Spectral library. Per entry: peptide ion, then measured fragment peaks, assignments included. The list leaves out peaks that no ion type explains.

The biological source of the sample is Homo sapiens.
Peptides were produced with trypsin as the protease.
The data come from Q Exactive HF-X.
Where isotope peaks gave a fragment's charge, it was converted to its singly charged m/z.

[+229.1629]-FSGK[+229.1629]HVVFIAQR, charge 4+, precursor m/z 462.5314
101.071 = 2 "Imm-Q"
110.071 = 43 "Imm-H"
112.087 = 2 "Imm-R-NH3"
120.081 = 9 "Imm-F"
158.093 = 4 "y_1-NH3"
175.119 = 20 "y_1"
200.103 = 3 "internal-AQ"
219.149 = 3 "internal-VF-CO"
230.171 = 34 "whole tag"
233.165 = 3 "internal-FI-CO"
247.144 = 3 "internal-VF"
261.160 = 2 "internal-FI"
286.151 = 6 "y_2-NH3"
357.188 = 5 "y_3-NH3"
374.215 = 11 "y_3"
377.239 = 2 "b_1"
487.299 = 11 "y_4"
634.368 = 29 "y_5"
733.437 = 15 "y_6"
850.554 = 34 "a_4"
878.551 = 100 "b_4"
1015.610 = 92 "b_5"
1086.684 = 7 "a_6"
1114.678 = 10 "b_6"
1195.739 = 2 "b_7-H2O"
1213.750 = 2 "b_7"
ID confidence: near certain, 99%